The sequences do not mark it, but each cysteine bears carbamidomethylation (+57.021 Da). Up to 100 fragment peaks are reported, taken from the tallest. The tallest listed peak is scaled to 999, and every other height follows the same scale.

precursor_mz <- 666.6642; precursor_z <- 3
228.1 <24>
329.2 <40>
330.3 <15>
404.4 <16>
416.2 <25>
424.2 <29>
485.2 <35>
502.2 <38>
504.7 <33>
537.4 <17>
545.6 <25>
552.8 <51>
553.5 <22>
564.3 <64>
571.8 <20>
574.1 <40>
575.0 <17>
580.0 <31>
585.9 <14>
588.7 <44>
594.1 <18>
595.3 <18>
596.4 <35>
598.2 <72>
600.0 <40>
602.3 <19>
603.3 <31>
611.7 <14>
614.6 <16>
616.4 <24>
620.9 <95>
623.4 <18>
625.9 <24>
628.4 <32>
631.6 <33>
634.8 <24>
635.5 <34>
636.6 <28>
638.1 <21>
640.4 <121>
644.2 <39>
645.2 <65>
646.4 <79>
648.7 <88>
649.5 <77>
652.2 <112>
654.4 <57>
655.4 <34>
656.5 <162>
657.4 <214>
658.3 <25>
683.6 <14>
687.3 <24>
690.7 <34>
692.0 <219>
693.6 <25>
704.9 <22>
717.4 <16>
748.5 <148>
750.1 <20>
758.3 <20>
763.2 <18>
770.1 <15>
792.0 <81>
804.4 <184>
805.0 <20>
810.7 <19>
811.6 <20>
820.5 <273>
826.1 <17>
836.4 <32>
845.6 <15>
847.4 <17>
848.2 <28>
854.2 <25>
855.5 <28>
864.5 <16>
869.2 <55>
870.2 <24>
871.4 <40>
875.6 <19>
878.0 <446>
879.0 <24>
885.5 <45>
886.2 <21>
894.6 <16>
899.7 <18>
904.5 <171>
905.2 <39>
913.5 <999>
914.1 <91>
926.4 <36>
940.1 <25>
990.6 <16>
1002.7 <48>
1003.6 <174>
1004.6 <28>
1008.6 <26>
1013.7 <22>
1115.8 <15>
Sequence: [Carbamyl]-EADGSIAALHSVNDLDVTK
Match confidence: 85%
Modifications: carbamylation on the N-terminus
Elemental formula: C83H136N24O33
Precursor error: +0.3 ppm
Share of listed intensity explained: 52%
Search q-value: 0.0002
Interpreted peaks: y18^2+ at 913.5; y17^2+ at 878.0; y16^2+ at 820.5; y13^2+ at 692.0; y7 at 804.4; y18-18^2+ at 904.5; y12^2+ at 656.5; y14^2+ at 748.5; y11^2+ at 620.9; y15^2+ at 792.0; y10^2+ at 564.3; y8-18 at 885.5; y3-18 at 329.2; b9 at 871.4; b5-18 at 485.2; b10 at 1008.6; b4 at 416.2; b7 at 687.3; b6 at 616.4; b8 at 758.3

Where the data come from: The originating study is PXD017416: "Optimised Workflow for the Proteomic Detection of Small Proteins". The sample originates from Bacillus subtilis subsp. subtilis str. 168. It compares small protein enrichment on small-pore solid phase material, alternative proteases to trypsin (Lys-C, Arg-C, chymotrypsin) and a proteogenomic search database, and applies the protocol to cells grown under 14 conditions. Sample details: strain: 168 trp+; material: cells; extract: Lys-C digest; method: LTQ Orbitrap Elite, CID. Digestion enzyme: trypsin. Note that fragmentation was by CID. Fragment masses are of low resolution, good to about 0.5 m/z.